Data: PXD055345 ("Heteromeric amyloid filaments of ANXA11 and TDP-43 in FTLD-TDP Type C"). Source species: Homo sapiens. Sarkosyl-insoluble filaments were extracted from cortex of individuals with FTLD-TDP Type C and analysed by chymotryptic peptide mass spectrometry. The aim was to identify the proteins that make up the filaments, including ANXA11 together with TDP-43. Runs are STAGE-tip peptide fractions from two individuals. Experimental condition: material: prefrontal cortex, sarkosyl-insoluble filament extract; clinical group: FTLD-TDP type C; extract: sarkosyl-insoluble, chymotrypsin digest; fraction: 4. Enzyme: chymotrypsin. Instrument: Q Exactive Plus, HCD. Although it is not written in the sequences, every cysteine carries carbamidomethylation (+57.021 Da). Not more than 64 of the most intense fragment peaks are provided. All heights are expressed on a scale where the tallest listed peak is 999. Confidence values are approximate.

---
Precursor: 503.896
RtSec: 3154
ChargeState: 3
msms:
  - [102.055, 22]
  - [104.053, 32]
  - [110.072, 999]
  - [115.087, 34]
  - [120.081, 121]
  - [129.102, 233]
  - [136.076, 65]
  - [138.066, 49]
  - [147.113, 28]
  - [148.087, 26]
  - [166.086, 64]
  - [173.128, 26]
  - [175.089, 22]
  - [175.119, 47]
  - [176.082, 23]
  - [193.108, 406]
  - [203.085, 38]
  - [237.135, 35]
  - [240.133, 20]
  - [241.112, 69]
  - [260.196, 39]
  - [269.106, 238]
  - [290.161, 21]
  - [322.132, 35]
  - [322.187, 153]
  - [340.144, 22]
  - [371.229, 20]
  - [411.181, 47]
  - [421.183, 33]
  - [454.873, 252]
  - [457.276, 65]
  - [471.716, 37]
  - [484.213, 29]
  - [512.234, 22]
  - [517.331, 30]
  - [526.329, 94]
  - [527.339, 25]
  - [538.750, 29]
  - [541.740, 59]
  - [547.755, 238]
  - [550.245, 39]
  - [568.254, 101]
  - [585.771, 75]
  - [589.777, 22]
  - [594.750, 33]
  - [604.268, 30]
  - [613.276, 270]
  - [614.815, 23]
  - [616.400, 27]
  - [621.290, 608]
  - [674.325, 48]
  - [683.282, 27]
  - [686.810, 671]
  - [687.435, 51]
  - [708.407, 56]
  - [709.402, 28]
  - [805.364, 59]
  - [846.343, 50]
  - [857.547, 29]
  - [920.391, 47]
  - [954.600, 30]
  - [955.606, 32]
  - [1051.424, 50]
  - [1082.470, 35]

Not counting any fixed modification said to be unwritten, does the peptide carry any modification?
No, there is none to report.

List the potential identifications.
HMAAPRYDMDRF, near certain, 99%

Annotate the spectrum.
* 110.07 = imm. H
* 686.81 = y(11)++
* 621.29 = y(10)++
* 269.11 = b(2)
* 322.19 = y(2)
* 120.08 = imm. F
* 568.25 = y(4)
* 585.77 = y(9)++
* 241.11 = a(2)
* 136.08 = imm. Y
* 166.09 = y(1)
* 541.74 = y(8)-NH3++
* 846.34 = y(6)
* 411.18 = b(4)
* 550.25 = y(4)-H2O
* 203.09 = int MA
* 471.72 = b(8)++
* 1082.47 = y(8)-NH3
* 322.13 = b(3)-H2O
* 594.75 = b(10)++
* 104.05 = imm. M
* 683.28 = y(5)
* 340.14 = b(3)
* 175.09 = int MA-CO
* 240.13 = int AAP